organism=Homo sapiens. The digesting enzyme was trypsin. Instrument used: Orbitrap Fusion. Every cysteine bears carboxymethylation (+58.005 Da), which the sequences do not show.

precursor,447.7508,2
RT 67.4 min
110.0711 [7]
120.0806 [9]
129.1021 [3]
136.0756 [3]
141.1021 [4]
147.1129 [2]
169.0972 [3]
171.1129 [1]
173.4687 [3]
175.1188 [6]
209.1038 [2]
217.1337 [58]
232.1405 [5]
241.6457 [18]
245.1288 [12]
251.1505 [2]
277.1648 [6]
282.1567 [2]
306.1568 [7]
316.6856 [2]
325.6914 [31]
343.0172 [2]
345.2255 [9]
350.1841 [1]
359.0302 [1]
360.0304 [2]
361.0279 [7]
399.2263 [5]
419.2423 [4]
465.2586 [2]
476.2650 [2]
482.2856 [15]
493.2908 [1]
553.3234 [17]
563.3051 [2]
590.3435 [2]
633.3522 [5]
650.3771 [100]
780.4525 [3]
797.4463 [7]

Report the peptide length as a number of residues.
8 residues.

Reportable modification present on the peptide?
No reportable modification.

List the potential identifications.
PFPAHIGR
Match probability: 0.99

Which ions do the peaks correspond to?
175.1188: y1; 232.1405: y2; 345.2255: y3; 482.2856: y4; 241.6457: y4^2; 553.3234: y5; 277.1648: y5^2; 650.3771: y6; 325.6914: y6^2; 797.4463: y7; 399.2263: y7^2; 245.1288: b2; 465.2586: y4-NH3; 633.3522: y6-NH3; 217.1337: a2; 141.1021: internal PA-CO; 169.0972: internal PA; 171.1129: internal IG; 209.1038: internal AH; 251.1505: internal HI; 306.1568: internal PAH; 419.2423: internal PAHI; 476.2650: internal PAHIG; 110.0711: immonium H; 120.0806: immonium F

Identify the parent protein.
ARF GTPase-activating protein GIT2 (GIT2, Q14161), residues 543 to 550.

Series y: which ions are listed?
y1, y2, y3, y4, y5, y6 and y7.

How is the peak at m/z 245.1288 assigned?
m/z 245.1288 is identified as b2, representing the first 2 residues (PF), charge 1+.

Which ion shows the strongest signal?
The peak at m/z 650.3771 is assigned to y6, which represents the last 6 residues (PAHIGR), charge 1+.